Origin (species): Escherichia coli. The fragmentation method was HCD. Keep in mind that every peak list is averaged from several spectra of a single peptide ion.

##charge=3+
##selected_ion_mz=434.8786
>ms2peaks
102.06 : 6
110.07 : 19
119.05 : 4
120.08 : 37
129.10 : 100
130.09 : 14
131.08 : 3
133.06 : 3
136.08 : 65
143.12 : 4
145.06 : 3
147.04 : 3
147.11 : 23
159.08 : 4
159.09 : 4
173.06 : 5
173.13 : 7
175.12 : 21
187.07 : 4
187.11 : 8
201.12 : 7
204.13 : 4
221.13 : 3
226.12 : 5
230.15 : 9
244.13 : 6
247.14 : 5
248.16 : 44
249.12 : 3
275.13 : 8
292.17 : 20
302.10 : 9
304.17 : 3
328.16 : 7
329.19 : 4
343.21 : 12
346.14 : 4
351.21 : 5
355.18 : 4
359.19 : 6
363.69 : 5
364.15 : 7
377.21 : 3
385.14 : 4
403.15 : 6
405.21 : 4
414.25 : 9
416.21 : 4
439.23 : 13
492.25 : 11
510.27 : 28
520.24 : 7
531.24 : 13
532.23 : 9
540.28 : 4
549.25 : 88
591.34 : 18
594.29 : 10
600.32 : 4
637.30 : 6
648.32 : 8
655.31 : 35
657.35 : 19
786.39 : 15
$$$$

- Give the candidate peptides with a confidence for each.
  {"YKFTDVN[Deamidated]GETK": "99%"}

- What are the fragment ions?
  imm E 102.06 | imm F 120.08 | y1-H2O 129.10 | y1-NH3 130.09 | imm Y 136.08 | int(N[Deamidated]G-CO) 145.06 | y1 147.11 | int(GE-CO) 159.08 | int(N[Deamidated]G) 173.06 | int(GE) 187.07 | int(FT-CO) 221.13 | y2-H2O 230.15 | y2 248.16 | int(FT) 249.12 | b2 292.17 | int(N[Deamidated]GE) 302.10 | b5(2+) 328.16 | int(FTD-H2O) 346.14 | y3-H2O 359.19 | int(FTD) 364.15 | y3 377.21 | int(N[Deamidated]GET) 403.15 | y4-H2O 416.21 | b3 439.23 | int(KFTD) 492.25 | y5-H2O 531.24 | y5-NH3 532.23 | b4 540.28 | y5 549.25 | b5-H2O 637.30 | y6 648.32 | b5 655.31

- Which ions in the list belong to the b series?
  b2, b3, b4 and b5.

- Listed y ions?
  y1, y2, y3, y5 and y6.